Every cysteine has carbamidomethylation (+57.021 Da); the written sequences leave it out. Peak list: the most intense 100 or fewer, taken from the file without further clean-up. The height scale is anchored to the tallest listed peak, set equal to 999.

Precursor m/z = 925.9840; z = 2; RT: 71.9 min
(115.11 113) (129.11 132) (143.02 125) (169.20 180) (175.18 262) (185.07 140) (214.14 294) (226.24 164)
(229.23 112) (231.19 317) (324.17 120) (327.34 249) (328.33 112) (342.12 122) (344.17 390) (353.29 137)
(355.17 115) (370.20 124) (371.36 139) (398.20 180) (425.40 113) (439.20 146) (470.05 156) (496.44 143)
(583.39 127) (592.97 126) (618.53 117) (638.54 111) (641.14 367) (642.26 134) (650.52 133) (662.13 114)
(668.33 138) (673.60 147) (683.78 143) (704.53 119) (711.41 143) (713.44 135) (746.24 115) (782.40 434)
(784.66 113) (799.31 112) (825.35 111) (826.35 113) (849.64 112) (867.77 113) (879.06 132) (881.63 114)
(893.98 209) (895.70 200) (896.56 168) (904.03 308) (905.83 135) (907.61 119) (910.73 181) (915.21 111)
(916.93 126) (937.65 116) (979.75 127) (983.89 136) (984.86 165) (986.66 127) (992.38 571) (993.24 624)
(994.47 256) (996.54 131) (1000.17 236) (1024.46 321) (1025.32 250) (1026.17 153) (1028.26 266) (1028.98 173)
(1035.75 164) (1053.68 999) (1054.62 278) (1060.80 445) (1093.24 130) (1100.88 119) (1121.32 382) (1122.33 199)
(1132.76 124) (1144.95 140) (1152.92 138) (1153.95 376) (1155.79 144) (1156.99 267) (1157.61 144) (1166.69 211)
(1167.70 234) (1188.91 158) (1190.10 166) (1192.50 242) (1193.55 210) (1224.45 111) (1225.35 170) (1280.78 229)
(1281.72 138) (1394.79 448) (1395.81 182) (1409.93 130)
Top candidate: TELINNLGTIAQSGTYR
Reliability: high
Lower-ranked matches: none found
Modified residues: none; Backbone bonds with an ion: 12 of 16; From protein: Hsp90 domain-containing protein (TGME49_310430, S8EUY3); Protein positions: 325-341; Species: Toxoplasma gondii; Residues the ladder does not order: T1-E2, T9-I10, G14-Y16
Identified fragments:
m/z 175.18: y1 +R
m/z 496.44: y4 +GTY
m/z 583.39: y5 +S
m/z 711.41: y6 +Q
m/z 782.40: y7 +A
m/z 996.54: y9 +TI
m/z 1053.68: y10 +G
m/z 1166.69: y11 +L
m/z 1280.78: y12 +N
m/z 641.14: y12 2+
m/z 1394.79: y13 +N
m/z 231.19: b2 +TE
m/z 344.17: b3 +L
m/z 668.33: b6-NH3
m/z 1054.62: y10 M+1
m/z 1281.72: y12 M+1

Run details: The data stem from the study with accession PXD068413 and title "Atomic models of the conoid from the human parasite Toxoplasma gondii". The origin of the sample is Toxoplasma gondii. Peptides were generated by digestion with trypsin. These spectra were measured on Orbitrap Eclipse. Fragment tolerance: 0.5 m/z.